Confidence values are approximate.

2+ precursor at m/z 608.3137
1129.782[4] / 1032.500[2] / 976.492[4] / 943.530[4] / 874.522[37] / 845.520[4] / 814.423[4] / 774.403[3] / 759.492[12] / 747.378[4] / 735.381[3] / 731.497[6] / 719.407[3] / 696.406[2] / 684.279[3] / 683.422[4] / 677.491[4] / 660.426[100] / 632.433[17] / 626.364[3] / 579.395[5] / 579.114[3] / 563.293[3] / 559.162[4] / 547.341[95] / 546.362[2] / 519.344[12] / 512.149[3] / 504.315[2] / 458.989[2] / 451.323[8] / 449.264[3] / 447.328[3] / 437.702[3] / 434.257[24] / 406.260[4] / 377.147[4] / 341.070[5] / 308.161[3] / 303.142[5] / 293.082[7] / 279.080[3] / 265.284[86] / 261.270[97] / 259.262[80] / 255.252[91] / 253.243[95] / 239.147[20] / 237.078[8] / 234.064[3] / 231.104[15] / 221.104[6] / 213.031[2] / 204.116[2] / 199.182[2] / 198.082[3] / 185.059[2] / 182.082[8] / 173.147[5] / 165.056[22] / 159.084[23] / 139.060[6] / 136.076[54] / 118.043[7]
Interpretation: (+304.21)-ELLVDC(+57.02)Y, probability 0.98
PTMs: a TMTpro tag on the N-terminus and carbamidomethylation on C6
Chemical formula: C48[13C]7H87N9[15N]2O17S
Calculated mass: 1214.6178 Da
Matched intensity: 35%
Observed mass: 1214.613 Da
Peptide ends: one end was not made by the enzyme
Stretches of unproven order: none
Explained peaks: 182.082 [y1+]; 434.257 [b1+]; 547.341 [b2+]; 660.426 [b3+]; 759.492 [b4+]; 874.522 [b5+]; 406.260 [a1+]; 519.344 [a2+]; 632.433 [a3+]; 731.497 [a4+]; 136.076 [Imm-Y]

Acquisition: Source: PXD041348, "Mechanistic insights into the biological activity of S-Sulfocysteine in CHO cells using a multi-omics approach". Organism of origin: Cricetulus griseus. Experimental condition: run type: fraction series; strain: CHO-K1 GS; material: cells; extract: tryptic peptides, high pH reversed-phase fraction; fraction: fraction 1. Enzyme used for proteolysis: trypsin. Mass spectrometer: timsTOF Pro.